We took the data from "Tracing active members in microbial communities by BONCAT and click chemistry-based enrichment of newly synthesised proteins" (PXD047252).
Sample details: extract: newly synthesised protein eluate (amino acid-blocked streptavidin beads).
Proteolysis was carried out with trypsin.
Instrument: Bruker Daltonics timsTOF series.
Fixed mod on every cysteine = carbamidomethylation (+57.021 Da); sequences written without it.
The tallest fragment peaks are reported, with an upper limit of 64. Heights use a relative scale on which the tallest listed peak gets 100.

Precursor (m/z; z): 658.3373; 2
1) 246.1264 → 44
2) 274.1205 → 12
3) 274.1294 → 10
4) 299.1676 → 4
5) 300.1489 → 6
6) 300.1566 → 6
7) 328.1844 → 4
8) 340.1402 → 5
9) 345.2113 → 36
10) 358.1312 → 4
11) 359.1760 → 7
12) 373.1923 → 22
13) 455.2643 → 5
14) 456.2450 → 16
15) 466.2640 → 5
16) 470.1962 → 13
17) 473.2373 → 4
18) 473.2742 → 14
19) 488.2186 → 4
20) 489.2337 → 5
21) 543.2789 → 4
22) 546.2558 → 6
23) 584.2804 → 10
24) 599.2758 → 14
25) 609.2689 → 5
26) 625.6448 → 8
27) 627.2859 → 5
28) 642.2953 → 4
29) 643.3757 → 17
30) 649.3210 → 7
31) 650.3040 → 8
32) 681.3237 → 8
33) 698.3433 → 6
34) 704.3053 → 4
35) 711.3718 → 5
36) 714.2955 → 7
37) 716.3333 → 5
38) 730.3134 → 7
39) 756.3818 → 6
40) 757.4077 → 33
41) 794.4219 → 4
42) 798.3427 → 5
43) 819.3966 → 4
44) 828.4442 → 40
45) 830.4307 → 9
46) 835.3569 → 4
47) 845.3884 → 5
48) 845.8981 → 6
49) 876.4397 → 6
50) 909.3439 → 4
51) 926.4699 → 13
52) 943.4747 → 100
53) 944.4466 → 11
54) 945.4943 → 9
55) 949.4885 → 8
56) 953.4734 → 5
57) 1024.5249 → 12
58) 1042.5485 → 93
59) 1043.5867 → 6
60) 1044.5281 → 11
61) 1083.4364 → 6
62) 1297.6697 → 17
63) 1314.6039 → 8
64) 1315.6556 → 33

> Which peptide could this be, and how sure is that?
{"CLVDANGIQPTK": 0.99}

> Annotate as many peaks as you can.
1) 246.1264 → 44 a2
2) 274.1205 → 12 b2
3) 274.1294 → 10 ?
4) 299.1676 → 4 internal GIQ
5) 300.1489 → 6 ?
6) 300.1566 → 6 ?
7) 328.1844 → 4 y3-NH3
8) 340.1402 → 5 ?
9) 345.2113 → 36 y3
10) 358.1312 → 4 internal DANG
11) 359.1760 → 7 ?
12) 373.1923 → 22 b3
13) 455.2643 → 5 y4-H2O
14) 456.2450 → 16 y4-NH3
15) 466.2640 → 5 ?
16) 470.1962 → 13 b4-H2O
17) 473.2373 → 4 ?
18) 473.2742 → 14 y4
19) 488.2186 → 4 b4
20) 489.2337 → 5 ?
21) 543.2789 → 4 ?
22) 546.2558 → 6 ?
23) 584.2804 → 10 ?
24) 599.2758 → 14 ?
25) 609.2689 → 5 ?
26) 625.6448 → 8 ?
27) 627.2859 → 5 ?
28) 642.2953 → 4 ?
29) 643.3757 → 17 y6
30) 649.3210 → 7 precursor-H2O++
31) 650.3040 → 8 ?
32) 681.3237 → 8 ?
33) 698.3433 → 6 ?
34) 704.3053 → 4 ?
35) 711.3718 → 5 ?
36) 714.2955 → 7 ?
37) 716.3333 → 5 ?
38) 730.3134 → 7 b7
39) 756.3818 → 6 ?
40) 757.4077 → 33 y7
41) 794.4219 → 4 ?
42) 798.3427 → 5 ?
43) 819.3966 → 4 ?
44) 828.4442 → 40 y8
45) 830.4307 → 9 ?
46) 835.3569 → 4 ?
47) 845.3884 → 5 ?
48) 845.8981 → 6 ?
49) 876.4397 → 6 ?
50) 909.3439 → 4 ?
51) 926.4699 → 13 y9-NH3
52) 943.4747 → 100 y9
53) 944.4466 → 11 ?
54) 945.4943 → 9 ?
55) 949.4885 → 8 ?
56) 953.4734 → 5 ?
57) 1024.5249 → 12 y10-H2O
58) 1042.5485 → 93 y10
59) 1043.5867 → 6 ?
60) 1044.5281 → 11 ?
61) 1083.4364 → 6 ?
62) 1297.6697 → 17 ?
63) 1314.6039 → 8 ?
64) 1315.6556 → 33 precursor

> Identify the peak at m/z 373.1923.
The m/z 373.1923 peak is b3, meaning the first 3 residues (CLV), charge 1+.

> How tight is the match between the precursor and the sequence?
A theoretical m/z of 658.3374 puts the error at -0.1 ppm.

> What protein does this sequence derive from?
Alpha-galactosidase (melA, P06720, Escherichia coli), residues 366 to 377.

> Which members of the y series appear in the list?
y3, y4, y6, y7, y8, y9 and y10.